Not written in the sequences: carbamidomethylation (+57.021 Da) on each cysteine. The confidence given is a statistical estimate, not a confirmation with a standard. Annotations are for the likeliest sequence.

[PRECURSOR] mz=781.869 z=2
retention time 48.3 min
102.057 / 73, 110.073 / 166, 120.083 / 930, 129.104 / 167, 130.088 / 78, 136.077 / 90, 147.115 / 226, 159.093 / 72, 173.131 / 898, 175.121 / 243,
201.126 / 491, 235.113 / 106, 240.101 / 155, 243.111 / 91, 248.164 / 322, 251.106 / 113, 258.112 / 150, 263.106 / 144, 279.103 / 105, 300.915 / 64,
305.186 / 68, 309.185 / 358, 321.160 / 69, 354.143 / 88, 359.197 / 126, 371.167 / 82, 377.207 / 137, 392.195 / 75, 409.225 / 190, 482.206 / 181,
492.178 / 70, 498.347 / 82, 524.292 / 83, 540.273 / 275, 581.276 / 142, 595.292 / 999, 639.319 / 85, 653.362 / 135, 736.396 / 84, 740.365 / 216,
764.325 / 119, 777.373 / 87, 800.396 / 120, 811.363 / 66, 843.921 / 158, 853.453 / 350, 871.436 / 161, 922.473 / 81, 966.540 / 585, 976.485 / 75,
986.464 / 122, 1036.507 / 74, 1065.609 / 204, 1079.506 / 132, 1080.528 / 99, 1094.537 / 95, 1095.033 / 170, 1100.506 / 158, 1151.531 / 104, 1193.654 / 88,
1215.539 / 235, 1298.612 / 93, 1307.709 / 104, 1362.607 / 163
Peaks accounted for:
147.115 → y_1
248.164 → y_2
377.207 → y_3
540.273 → y_4
653.362 → y_5
800.396 → y_6
871.436 → y_7
986.464 → y_8
1100.506 → y_9
1215.539 → y_10
1362.607 → y_11
201.126 → b_2
129.104 → y_1-H2O
130.088 → y_1-NH3
359.197 → y_3-H2O
736.396 → y_6-CH4SO
1036.507 → y_9-CH4SO
1151.531 → y_10-CH4SO
1298.612 → y_11-CH4SO
173.131 → a_2
492.178 → internal FDND
102.057 → imm(E)
120.083 → imm(F)
136.077 → imm(Y)
Putative peptide: SLFDNDAM[Oxidation]IYETK
How sure: confident
Modified residues: oxidation on M8; Chemical formula: C68H103N15O25S; Explained intensity: 45%; Cleavages seen: 11 of 12; Measured neutral mass: 1561.723 Da; Residues the ladder does not order: S1-L2

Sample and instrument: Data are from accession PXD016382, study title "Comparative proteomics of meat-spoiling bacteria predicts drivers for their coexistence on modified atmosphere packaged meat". Recorded for this sample: material: bacterial cells; medium: meat simulation medium; time: exponential growth phase. Protease used: trypsin. Setup: Q Exactive HF-X, HCD.